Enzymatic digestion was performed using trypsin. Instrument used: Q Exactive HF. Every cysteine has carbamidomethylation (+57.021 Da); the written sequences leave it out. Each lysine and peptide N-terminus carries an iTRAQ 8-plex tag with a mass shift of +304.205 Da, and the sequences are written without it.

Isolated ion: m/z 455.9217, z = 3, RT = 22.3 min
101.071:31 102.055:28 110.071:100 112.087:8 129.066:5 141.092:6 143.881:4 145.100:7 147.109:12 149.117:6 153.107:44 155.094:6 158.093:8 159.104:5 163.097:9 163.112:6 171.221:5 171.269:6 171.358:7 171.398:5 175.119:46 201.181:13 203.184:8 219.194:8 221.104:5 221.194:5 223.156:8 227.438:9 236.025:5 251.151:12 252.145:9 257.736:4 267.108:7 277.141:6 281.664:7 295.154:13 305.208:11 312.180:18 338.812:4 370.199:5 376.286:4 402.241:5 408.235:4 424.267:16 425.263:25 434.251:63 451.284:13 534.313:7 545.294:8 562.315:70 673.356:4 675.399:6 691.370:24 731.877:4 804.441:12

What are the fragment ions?
y1 +R = 175.12, y2 +H = 312.18, y3 +L = 425.26, y4 2+ +H = 281.66, y5 +E = 691.37, b2 +EQ = 562.32, b3 +I = 675.40, b4 +E = 804.44, y1-NH3 = 158.09, y2-NH3 = 295.15, y3-NH3 = 408.24, y5-H2O = 673.36, internal HL-CO = 223.16, internal HL = 251.15, internal EH = 267.11, imm(Q) = 101.07, imm(E) = 102.06, imm(H) = 110.07, imm(R-NH3) = 112.09

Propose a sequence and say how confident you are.
EQIEHLHR [high]

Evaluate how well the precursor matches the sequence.
The calculated m/z comes out at 455.9229, for an error of -2.5 ppm.